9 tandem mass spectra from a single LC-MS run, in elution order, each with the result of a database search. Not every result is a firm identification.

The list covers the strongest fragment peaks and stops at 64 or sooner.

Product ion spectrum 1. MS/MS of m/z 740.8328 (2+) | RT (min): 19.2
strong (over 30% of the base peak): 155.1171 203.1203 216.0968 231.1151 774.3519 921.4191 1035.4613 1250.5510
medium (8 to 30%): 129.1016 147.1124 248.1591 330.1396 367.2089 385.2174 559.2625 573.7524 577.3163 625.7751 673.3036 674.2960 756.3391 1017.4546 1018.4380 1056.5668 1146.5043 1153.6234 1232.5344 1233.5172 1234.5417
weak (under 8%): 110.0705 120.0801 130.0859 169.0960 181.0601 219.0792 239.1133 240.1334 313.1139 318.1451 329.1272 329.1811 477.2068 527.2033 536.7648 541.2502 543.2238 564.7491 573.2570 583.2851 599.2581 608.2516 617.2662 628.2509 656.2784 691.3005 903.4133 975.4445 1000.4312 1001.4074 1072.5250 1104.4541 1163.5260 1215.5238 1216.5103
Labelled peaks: y1 147.11 | y2 248.16 | y3 385.22 | y4 559.26 | y5 673.30 | y6 774.35 | y7 921.42 | y8 1035.46 | y9 1163.53 | y10 1250.55 | y10++ 625.78 | y11++ 691.30 | b2 231.12 | b3 318.15 | b10 1233.52 | y1-H2O 129.10 | y1-NH3 130.09 | y3-H2O 367.21 | y4-H2O 541.25 | y5-NH3 656.28 | y6-H2O 756.34 | y7-H2O 903.41 | y8-H2O 1017.45 | y8-NH3 1018.44 | y9-NH3 1146.50 | y9-H2O++ 573.26 | y9-NH3++ 573.75 | y10-H2O 1232.53 | b5-NH3 543.22 | b10-H2O++ 608.25 | a2 203.12 | int SQ 216.10 | int MS 219.08 | int HT 239.11 | int SQN 330.14 | int SQNF 477.21 | int TNC[+71.0371]H 527.20 | Imm-H 110.07 | Imm-F 120.08
First choice: VMSQNFTNC[+71.0371]HTK
How sure: strong
Observed mass: 1479.651 Da

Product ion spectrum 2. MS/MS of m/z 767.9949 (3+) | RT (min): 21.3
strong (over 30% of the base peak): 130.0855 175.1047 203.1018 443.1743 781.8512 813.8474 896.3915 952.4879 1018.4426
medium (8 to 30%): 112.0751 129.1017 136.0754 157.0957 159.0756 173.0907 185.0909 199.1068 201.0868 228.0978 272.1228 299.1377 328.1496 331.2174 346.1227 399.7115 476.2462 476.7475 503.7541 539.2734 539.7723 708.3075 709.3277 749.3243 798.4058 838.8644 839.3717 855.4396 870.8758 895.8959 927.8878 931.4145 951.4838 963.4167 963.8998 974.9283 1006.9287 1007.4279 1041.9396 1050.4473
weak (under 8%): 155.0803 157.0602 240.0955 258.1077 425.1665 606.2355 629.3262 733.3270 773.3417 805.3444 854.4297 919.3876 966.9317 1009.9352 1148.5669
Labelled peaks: y2 331.22 | y5 749.32 | y10++ 708.31 | y12++ 813.85 | y13++ 870.88 | y14++ 927.89 | y15++ 963.42 | y16++ 1006.93 | y17++ 1050.45 | b2 203.10 | b8 773.34 | y12-CH4SO++ 781.85 | y12-NH3++ 805.34 | y14-CH4SO++ 895.90 | y14-NH3++ 919.39 | y15-CH4SO++ 931.41 | y16-CH4SO++ 974.93 | y17-CH4SO++ 1018.44 | y17-NH3++ 1041.94 | b2-H2O 185.09 | b3-H2O 272.12 | a2 175.10 | Imm-Y 136.08 | y14-CH4SO++ M+1 896.39 | y16++ M+1 1007.43
First choice: TTSSANNPNLM[+15.9949]YQDEC[+71.0371]DRR
How sure: strong
Observed mass: 2300.963 Da

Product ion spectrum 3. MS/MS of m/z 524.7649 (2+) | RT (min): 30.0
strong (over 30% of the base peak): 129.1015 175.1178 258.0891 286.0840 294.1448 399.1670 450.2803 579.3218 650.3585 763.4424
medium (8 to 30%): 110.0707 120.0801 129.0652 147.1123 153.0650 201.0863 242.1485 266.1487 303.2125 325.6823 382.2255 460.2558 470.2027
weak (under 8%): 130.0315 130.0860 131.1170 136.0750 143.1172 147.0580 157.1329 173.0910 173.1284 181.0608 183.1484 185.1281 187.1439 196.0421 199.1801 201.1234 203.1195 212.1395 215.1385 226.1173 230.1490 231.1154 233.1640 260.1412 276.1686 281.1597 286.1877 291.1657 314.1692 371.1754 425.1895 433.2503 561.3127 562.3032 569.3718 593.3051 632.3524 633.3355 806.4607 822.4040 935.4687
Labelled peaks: y1 175.12 | y2 303.21 | y3 450.28 | y4 579.32 | y5 650.36 | y5++ 325.68 | y6 763.44 | y6++ 382.23 | b2 286.08 | b3 399.17 | b4 470.20 | y2-NH3 286.19 | y3-NH3 433.25 | y4-H2O 561.31 | y4-H2O++ 281.16 | y5-H2O 632.35 | y5-NH3 633.34 | a2 258.09 | a3 371.18 | int LA-CO 157.13 | int AE-CO 173.09 | int LA 185.13 | int AE 201.09 | int FK 276.17 | int LAE 314.17 | Imm-F 120.08
First choice: [-17.0265]-QC[+71.0371]LAEFKR
How sure: strong
Observed mass: 1047.515 Da

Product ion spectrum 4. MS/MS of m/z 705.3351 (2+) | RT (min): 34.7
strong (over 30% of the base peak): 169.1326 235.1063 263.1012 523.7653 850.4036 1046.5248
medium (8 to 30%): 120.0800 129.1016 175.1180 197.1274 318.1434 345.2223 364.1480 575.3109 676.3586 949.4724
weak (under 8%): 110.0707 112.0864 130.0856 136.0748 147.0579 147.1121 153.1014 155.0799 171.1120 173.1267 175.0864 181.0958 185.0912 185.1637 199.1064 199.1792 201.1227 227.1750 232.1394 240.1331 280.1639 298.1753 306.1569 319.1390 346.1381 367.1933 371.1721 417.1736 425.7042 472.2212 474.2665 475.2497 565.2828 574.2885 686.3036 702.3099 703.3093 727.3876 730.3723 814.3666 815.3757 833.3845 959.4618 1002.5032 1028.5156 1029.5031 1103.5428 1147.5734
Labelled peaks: y1 175.12 | y2 232.14 | y3 345.22 | y4 474.27 | y5 575.31 | y6 676.36 | y7 850.40 | y7++ 425.70 | y8 949.47 | y9 1046.52 | y9++ 523.77 | y10 1147.57 | y10++ 574.29 | b2 263.10 | b3 364.15 | y7-NH3 833.38 | y9-H2O 1028.52 | y9-NH3 1029.50 | y10-H2O++ 565.28 | b3-H2O 346.14 | a2 235.11 | int PV-CO 169.13 | int LG 171.11 | int TP-H2O 181.10 | int PV 197.13 | int TP 199.11 | int TPV-H2O 280.16 | int TPV 298.18 | int PVC[+71.0371] 371.17 | int TPVC[+71.0371] 472.22 | int PVC[+71.0371]TTE 702.31 | Imm-R-NH3 112.09 | Imm-F 120.08
First choice: DFTPVC[+71.0371]TTELGR
How sure: strong
Observed mass: 1408.656 Da

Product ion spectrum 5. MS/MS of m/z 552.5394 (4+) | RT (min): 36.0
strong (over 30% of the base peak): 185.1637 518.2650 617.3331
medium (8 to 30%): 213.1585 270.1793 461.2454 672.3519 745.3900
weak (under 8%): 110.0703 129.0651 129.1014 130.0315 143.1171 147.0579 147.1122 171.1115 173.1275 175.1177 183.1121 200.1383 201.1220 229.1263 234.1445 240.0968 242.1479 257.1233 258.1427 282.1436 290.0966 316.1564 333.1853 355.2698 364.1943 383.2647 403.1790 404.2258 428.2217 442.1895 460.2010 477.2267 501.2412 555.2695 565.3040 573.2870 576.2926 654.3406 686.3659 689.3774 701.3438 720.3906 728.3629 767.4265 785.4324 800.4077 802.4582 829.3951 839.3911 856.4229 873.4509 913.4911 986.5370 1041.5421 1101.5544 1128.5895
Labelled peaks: y1 147.11 | y2 234.14 | y4 477.23 | y5 576.29 | y6 689.38 | y7 802.46 | y10 1128.59 | y1-H2O 129.10 | y4-NH3 460.20 | y6-NH3 672.35 | y7-NH3 785.43 | a1 147.06 | Imm-H 110.07
First choice: C[+71.0371]NILHADIKPDNILVNESK
How sure: strong
Observed mass: 2206.128 Da

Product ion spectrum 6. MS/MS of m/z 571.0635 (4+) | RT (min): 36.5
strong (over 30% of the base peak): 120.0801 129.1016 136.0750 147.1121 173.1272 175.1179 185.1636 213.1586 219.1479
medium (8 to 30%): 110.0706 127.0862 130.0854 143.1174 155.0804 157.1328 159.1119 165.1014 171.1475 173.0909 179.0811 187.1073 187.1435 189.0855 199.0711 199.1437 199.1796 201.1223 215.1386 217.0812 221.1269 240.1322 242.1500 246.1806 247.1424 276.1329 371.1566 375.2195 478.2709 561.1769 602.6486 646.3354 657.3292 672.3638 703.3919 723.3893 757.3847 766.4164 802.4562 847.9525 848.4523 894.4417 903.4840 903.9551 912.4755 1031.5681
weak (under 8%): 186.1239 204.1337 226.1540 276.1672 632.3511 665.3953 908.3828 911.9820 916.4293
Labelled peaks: y1 147.11 | y2 246.18 | y3 375.22 | y5 632.35 | y6 703.39 | y7 802.46 | y9 1031.57 | y12++ 665.40 | y14++ 766.42 | y15++ 847.95 | y16++ 911.98 | y19+++ 723.39 | b2 213.16 | y1-H2O 129.10 | y1-NH3 130.09 | y16-NH3++ 903.48 | a2 185.16 | Imm-F 120.08 | Imm-Y 136.08 | y15++ M+1 848.45 | y16++ M+1 912.48
First choice: IVVFQYSDGKLQTVAEKEVK
How sure: very strong
Observed mass: 2280.225 Da

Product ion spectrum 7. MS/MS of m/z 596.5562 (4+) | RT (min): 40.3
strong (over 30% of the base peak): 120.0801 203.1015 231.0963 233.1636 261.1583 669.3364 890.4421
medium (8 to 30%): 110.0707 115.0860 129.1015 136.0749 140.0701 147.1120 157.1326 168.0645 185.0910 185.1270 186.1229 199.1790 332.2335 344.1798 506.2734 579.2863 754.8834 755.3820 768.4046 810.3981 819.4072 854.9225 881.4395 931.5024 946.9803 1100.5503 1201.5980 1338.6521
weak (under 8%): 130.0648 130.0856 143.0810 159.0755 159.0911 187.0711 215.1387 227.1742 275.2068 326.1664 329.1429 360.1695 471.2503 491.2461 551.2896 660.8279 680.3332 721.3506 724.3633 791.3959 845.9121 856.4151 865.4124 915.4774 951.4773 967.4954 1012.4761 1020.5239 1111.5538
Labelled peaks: y1 147.11 | y2 275.21 | y4 506.27 | y5 669.34 | y6 768.40 | y7 915.48 | y9 1100.55 | y10 1201.60 | y11 1338.65 | y13++ 754.88 | y14++ 819.41 | y15++ 854.92 | y16++ 890.44 | y17++ 946.98 | y18++ 1020.52 | b2 231.10 | b3 344.18 | b4 491.25 | y1-H2O 129.10 | y1-NH3 130.09 | y11-H2O++ 660.83 | y14-H2O++ 810.40 | y15-H2O++ 845.91 | y16-H2O++ 881.44 | b3-H2O 326.17 | a2 203.10 | int AA-CO 115.09 | int AA 143.08 | int IA-CO 157.13 | int TG 159.08 | int IA 185.13 | int GK 186.12 | int EG 187.07 | int LF-CO 233.16 | int LF 261.16 | int AAEG 329.14 | int C[+71.0371]GK 360.17 | Imm-H 110.07 | Imm-F 120.08 | Imm-Y 136.07 | y13++ M+1 755.38
First choice: TELFIAAEGIHTGQFVYC[+71.0371]GKK
How sure: strong
Observed mass: 2382.196 Da

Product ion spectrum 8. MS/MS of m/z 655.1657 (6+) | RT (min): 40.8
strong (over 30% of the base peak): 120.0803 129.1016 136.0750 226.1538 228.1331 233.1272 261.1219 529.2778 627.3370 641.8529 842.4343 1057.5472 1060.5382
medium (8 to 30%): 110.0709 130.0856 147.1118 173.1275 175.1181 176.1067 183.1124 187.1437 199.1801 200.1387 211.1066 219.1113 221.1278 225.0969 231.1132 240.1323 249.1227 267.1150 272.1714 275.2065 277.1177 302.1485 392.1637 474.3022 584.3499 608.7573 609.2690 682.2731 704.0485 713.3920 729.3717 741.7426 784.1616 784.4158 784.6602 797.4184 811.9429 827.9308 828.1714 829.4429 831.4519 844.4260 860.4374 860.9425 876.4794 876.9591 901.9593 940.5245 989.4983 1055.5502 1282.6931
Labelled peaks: y1 147.11 | y2 275.21 | y4 474.30 | y7 831.45 | y9 1057.55 | y9++ 529.28 | y11 1282.69 | y11++ 641.85 | y15++ 876.48 | y16++ 940.52 | y18+++ 704.05 | y19+++ 741.74 | b2 228.13 | b25+++ 989.50 | y1-H2O 129.10 | y1-NH3 130.09 | b2-NH3 211.11 | a2 200.14 | int PYM 392.16 | Imm-H 110.07 | Imm-Y 136.08
First choice: INPYMSSPC[+71.0371]HIEM[+15.9949]ILTEKEQIVPKPEEEVAQKK
How sure: weak
Other candidates: INPYM[+15.9949]SSPC[+71.0371]HIEMILTEKEQIVPKPEEEVAQKK (weak)
The doubt is over which residue is modified.
Observed mass: 3924.951 Da

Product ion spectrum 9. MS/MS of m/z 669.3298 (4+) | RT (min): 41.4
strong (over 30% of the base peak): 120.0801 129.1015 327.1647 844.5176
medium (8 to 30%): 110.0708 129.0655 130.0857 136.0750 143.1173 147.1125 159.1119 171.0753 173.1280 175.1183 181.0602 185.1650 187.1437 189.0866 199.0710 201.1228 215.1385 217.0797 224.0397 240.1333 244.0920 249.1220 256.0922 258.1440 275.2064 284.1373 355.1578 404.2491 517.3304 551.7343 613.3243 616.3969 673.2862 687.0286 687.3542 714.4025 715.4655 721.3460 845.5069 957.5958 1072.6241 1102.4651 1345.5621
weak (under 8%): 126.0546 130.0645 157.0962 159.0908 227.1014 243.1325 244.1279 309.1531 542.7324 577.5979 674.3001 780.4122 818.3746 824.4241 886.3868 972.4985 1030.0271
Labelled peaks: y1 147.11 | y2 275.21 | y3 404.25 | y4 517.33 | y5 616.40 | y6 715.47 | y7 844.52 | y8 957.60 | y9 1072.62 | y14++ 824.42 | y17++ 1030.03 | y17+++ 687.03 | b2 217.08 | y1-H2O 129.10 | y1-NH3 130.09 | y16-H2O++ 972.50 | b2-H2O 199.07 | b3-H2O 256.09 | b4-H2O 355.16 | a2 189.09 | int AGD 244.09 | int SGV 244.13 | Imm-W 159.09
First choice: ESGVAGDPWKEETDTDLEVVLEKK
How sure: very strong
Observed mass: 2673.290 Da

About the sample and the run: Sample: Homo sapiens. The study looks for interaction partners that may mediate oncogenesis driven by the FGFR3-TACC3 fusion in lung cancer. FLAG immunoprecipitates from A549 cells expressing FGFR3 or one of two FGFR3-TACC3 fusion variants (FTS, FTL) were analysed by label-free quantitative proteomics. The digesting enzyme was trypsin. Fragmentation was carried out by HCD, with Orbitrap Exploris 480 as the instrument.